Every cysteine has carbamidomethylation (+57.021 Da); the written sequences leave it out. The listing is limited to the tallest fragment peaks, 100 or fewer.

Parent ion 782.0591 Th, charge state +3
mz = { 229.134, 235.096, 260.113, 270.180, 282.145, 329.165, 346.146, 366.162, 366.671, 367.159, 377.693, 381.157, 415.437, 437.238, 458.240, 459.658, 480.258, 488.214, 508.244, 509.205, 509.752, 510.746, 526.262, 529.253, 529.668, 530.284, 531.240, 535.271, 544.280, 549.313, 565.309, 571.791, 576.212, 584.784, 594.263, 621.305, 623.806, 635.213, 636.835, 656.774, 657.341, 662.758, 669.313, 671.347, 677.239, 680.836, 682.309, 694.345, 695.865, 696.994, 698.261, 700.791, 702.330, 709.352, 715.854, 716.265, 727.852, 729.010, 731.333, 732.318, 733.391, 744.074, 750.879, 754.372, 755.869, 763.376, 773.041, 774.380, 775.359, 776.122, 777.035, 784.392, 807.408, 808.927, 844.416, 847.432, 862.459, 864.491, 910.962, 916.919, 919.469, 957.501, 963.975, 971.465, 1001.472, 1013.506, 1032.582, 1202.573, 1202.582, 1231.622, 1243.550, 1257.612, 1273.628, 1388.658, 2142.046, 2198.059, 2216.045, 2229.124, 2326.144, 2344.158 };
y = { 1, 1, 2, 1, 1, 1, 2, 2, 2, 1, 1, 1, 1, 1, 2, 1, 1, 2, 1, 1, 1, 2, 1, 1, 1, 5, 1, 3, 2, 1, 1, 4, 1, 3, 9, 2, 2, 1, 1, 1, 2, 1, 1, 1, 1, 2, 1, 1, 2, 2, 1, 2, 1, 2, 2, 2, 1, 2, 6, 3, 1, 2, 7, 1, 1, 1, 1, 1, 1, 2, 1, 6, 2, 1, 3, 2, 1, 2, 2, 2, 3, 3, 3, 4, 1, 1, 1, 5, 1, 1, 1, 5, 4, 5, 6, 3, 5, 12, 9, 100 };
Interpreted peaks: b6++ at 329.17; b7++ at 377.69; b10-H2O++ at 535.27; b10++ at 544.28; y11++ at 571.79; y6 at 594.26; b6 at 657.34; b13++ at 694.35; y7 at 731.33; b14++ at 750.88; b7 at 754.37; b15++ at 807.41; y8 at 844.42; b17-NH3++ at 910.96; b17++ at 919.47; y9 at 957.50; y19-H2O++ at 963.98; b9-NH3 at 971.47; b11 at 1202.58; y12 at 1257.61; b12 at 1273.63; b21 at 2198.06; y21 at 2229.12; p at 2344.16
Putative IDs: {"DKRGEAPFSVDANLLHSSSEGK": 0.99}
PTMs: none
Precursor error: +4.2 ppm
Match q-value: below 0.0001
Taxon: Caulobacter vibrioides
Observed mass: 2343.155 Da
Further peaks fit a co-eluting peptide: LTGAHASLIPAPESAQ, 2+, precursor 781.91. Ions: b5 at 480.26; y5 at 531.24; b9 at 864.49; b11 at 1032.58

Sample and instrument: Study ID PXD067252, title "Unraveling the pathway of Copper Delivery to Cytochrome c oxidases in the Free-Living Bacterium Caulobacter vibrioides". Taxonomy: Caulobacter vibrioides NA1000. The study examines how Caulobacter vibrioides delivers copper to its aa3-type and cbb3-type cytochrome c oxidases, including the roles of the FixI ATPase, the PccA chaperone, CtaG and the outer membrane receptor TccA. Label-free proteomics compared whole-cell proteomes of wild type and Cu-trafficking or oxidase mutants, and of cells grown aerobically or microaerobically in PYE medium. Sample details: strain: NA1000; material: whole cells. The proteins were cleaved with trypsin. Analysis was carried out on timsTOF Pro.